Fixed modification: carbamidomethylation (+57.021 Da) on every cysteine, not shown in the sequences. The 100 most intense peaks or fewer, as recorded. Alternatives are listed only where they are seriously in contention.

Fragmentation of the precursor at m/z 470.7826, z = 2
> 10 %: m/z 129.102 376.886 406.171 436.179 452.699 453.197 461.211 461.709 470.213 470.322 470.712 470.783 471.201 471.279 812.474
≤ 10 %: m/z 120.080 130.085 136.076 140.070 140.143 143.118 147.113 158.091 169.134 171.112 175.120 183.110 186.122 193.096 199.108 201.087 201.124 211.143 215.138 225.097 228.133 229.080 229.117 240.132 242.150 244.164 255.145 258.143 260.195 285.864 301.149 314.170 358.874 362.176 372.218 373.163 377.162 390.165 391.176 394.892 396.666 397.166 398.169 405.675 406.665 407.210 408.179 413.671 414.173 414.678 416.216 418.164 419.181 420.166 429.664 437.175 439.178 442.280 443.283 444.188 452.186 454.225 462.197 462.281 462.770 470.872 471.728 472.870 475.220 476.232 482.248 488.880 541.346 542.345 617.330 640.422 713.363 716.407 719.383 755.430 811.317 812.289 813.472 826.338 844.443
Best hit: KGDVVGPIR, 0.90
Chemical formula: C41H73N13O12
Error: +0.5 ppm
Intensity explained: 14%
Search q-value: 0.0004
Neutral mass: 939.551 Da
Order not fixed by the main ion series: G6-I8
Fragment assignments:
158.091 y1-NH3
175.120 y1
186.122 b2
301.149 b3
442.280 y4
443.283 y4 iso1
470.783 prec 2+
541.346 y5
542.345 y5 iso1
640.422 y6
755.430 y7
812.474 y8
813.472 y8 iso1

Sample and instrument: Peptides were generated by digestion with trypsin. Recorded with HCD fragmentation (instrument: LTQ Orbitrap Elite).